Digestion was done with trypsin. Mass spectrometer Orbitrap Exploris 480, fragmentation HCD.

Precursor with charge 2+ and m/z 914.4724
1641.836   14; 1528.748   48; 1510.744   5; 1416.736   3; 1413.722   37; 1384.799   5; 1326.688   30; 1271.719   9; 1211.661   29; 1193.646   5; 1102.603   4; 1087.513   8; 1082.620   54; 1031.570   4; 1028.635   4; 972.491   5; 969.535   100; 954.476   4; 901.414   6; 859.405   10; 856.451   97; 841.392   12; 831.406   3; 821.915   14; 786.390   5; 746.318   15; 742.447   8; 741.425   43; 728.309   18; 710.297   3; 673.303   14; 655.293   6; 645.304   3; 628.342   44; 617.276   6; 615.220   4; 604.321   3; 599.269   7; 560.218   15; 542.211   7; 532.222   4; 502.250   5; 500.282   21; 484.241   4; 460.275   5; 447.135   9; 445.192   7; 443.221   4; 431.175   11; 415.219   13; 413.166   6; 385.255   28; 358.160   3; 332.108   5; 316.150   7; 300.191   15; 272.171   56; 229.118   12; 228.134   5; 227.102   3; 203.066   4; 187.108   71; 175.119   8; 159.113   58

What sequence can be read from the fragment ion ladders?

Neutral mass 1826.930 Da (precursor m/z 914.4724, 2+).

y series (read from the C-terminus; start 19.018, water plus a proton):
y1 175.119: +156.101 = R
y2 272.171: +97.052 = P
y3 385.255: +113.084 = L/I
y4 500.282: +115.027 = D
y5 628.342: +128.060 = Q
y6 741.425: +113.083 = L/I
y7 856.451: +115.026 = D
y8 969.535: +113.084 = L/I
y9 1082.620: +113.085 = L/I
y10 1211.661: +129.041 = E
y11 1326.688: +115.027 = D
y12 1413.722: +87.034 = S
y13 1528.748: +115.026 = D
y14 1641.836: +113.088 = L/I
Remainder from the last y ion to MH+: 186.10 = a mass that would fit S + V

Beginning at a proton (1.007), read the b ions from the N-terminus:
b2 187.108: +186.101 = a mass that would fit S + V
b3 300.191: +113.083 = L/I
b4 415.219: +115.028 = D
b5 502.250: +87.031 = S
b6 617.276: +115.026 = D
b7 746.318: +129.042 = E
b8 859.405: +113.087 = L/I
b9 972.491: +113.086 = L/I
b10 1087.513: +115.022 = D

The steps fix [186.101 Da]LDSDELLDLQDLPR, where a mass stands for residues that they leave open. L stands for leucine or isoleucine, which have the same mass.

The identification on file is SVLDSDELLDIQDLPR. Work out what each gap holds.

Gap 186.101 -> SV (186.100)
Calculated mass 1826.926 Da; observed 1826.930 Da.

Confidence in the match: 99%
Ion assignments:
- 159.113: a2
- 175.119: y1
- 187.108: b2
- 203.066: DS internal
- 229.118: LD internal
- 272.171: y2
- 300.191: b3
- 316.150: LDS internal
- 332.108: SDE internal
- 358.160: DEL internal
- 385.255: y3
- 415.219: b4
- 431.175: LDSD internal
- 445.192: SDEL internal
- 447.135: DSDE internal
- 484.241: b5-H2O
- 500.282: y4
- 502.250: b5
- 599.269: b6-H2O
- 617.276: b6
- 628.342: y5
- 728.309: b7-H2O
- 741.425: y6
- 746.318: b7
- 831.406: a8
- 841.392: b8-H2O
- 856.451: y7
- 859.405: b8
- 954.476: b9-H2O
- 969.535: y8
- 972.491: b9
- 1082.620: y9
- 1087.513: b10
- 1193.646: y10-H2O
- 1211.661: y10
- 1326.688: y11
- 1413.722: y12
- 1510.744: y13-H2O
- 1528.748: y13
- 1641.836: y14
Looks chimeric with: LNSQINELTQLLALEK (2+, m/z 914.02): b2 228.134, y4 460.275, y9 1028.635, y11 1271.719, y12 1384.799